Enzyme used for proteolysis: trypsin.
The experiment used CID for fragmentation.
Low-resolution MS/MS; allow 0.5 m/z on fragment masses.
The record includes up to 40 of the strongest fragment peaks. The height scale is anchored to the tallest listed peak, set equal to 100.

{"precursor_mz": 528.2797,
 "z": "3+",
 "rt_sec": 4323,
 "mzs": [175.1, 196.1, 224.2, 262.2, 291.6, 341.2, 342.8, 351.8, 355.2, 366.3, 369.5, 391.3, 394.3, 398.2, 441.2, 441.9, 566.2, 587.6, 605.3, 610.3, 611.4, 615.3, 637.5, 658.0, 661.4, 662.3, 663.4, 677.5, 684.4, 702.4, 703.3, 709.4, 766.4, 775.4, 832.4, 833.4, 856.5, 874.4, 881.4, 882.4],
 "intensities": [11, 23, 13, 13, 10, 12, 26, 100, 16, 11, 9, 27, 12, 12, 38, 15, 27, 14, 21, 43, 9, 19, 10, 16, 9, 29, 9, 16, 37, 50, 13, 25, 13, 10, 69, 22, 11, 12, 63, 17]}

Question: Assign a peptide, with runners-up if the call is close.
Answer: IHM(ox)VIVGDPTIESR
Chance of being right: 99%

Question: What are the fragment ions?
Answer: 175.1 [y1]; 196.1 [y3++]; 262.2 [y2]; 351.8 [y6++]; 355.2 [b6++]; 391.3 [y3]; 398.2 [b3]; 441.2 [b8++]; 605.3 [y5]; 610.3 [b5]; 611.4 [b5 M+1]; 658.0 [y12-H2O++]; 661.4 [b12++]; 684.4 [y6-H2O]; 702.4 [y6]; 703.3 [y6 M+1]; 709.4 [b6]; 766.4 [b7]; 874.4 [y8]; 881.4 [b8]; 882.4 [b8 M+1]

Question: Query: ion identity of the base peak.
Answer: m/z 351.8: y6++, the last 6 residues (PTIESR), charge 2+.